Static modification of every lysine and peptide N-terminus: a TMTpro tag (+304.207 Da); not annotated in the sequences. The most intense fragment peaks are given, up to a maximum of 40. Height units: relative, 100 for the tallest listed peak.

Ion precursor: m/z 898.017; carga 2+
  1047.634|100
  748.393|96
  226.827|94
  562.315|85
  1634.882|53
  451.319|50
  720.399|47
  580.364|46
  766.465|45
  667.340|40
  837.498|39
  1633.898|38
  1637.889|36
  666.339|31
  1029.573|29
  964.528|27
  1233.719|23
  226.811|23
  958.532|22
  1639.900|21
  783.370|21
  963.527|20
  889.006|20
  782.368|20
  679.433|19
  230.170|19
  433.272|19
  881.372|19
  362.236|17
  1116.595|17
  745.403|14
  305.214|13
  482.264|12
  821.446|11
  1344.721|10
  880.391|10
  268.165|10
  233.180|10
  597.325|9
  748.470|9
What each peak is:
451.319	y(1) +K
580.364	y(2) +E
679.433	y(3) +V
766.465	y(4) +S
837.498	y(5) +A
1047.634	y(7) +PL
1233.719	y(8) +W
362.236	b(1) +G
433.272	b(2) +A
562.315	b(3) +E
748.393	b(4) +W
958.532	b(6) +PL
1029.573	b(7) +A
1116.595	b(8) +S
1344.721	b(10) +VE
720.399	a(4)
889.006	p-H2O 2+
597.325	int PLASVE
305.214	cleaved tag
Best hit: GAEWPLASVEK
Certainty: 99%
Modifications: only the fixed ones
Chemical formula: C70[13C]14H133N15[15N]4O23
Calculated mass: 1794.0173 Da
Share of listed intensity explained: 57%
Cleavages seen: 9 of 10
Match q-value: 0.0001
Source protein: Sulfatase-modifying factor enzyme-like domain-containing protein (Bd2607, Q6MK09)
Position in protein: 154-164
Residues the ladder does not order: P5-L6

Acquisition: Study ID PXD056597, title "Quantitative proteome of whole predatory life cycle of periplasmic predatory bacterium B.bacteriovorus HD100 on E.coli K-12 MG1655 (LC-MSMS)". Sampled organism(s): Bdellovibrio bacteriovorus HD100. The sample: strain: HD100 and K-12 MG1655; material: cell pellet; genotype: wild type; medium: Ca/HEPES buffer. Digest: trypsin. Instrument used: Orbitrap Fusion Lumos.